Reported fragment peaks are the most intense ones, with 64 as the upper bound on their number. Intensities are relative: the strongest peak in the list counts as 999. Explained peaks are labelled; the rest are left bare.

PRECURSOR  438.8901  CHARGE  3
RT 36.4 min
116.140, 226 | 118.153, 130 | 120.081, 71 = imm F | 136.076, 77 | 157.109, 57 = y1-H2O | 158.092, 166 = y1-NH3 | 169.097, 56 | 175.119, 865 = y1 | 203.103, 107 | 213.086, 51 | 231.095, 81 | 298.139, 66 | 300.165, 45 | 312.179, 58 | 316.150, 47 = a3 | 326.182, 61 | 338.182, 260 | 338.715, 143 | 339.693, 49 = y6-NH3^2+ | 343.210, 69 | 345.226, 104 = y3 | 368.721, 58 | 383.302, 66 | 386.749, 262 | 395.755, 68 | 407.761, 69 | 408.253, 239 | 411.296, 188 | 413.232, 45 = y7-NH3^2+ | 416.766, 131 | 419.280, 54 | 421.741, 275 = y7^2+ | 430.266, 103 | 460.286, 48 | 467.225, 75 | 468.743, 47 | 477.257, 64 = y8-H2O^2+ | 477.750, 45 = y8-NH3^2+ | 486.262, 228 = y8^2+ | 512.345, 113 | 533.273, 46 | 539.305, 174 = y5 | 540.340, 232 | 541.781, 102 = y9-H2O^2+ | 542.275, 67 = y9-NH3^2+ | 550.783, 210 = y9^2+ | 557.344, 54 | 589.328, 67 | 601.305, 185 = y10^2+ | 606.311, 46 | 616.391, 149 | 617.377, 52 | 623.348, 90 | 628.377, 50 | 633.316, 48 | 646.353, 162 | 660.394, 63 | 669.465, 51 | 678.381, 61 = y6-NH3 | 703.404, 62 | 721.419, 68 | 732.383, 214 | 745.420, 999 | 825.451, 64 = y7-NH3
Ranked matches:
  [+42.0106]-ATEEFRGHAVR - near certain
Modified residues: acetylation on the N-terminus; Theoretical neutral mass: 1313.6476 Da; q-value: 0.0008; From protein: Protein FAM219B (Fam219b, Q14DQ1); Position in protein: 2-12; Species: Mus musculus; Order not shown by the fragments: F5-R6, G7-H8, A9-V10

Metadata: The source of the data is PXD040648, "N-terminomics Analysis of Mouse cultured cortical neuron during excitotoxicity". Derived from Mus musculus. The study asks which neuronal proteins are proteolytically processed during glutamate-induced excitotoxicity, using N-terminomics (TAILS) on cultured mouse cortical neurons. Untreated neurons and neurons treated with 100 µM glutamate, with or without 20 µM calpeptin, for 30 or 240 min were differentially dimethyl-labelled and combined 1:1, in three biological replicates. These runs appear to be fractions of a calpeptin plus glutamate, 240 min, replicate 3 mix. Sample details: strain: C57BL/6; material: primary cortical neurons (embryonic, 7 days in vitro); medium: neurobasal medium with B27; extract: N-terminal peptide enrichment (TAILS); fraction: fraction 2. Proteins were digested with trypsin. The instrument was LTQ Orbitrap, and the fragmentation method was HCD.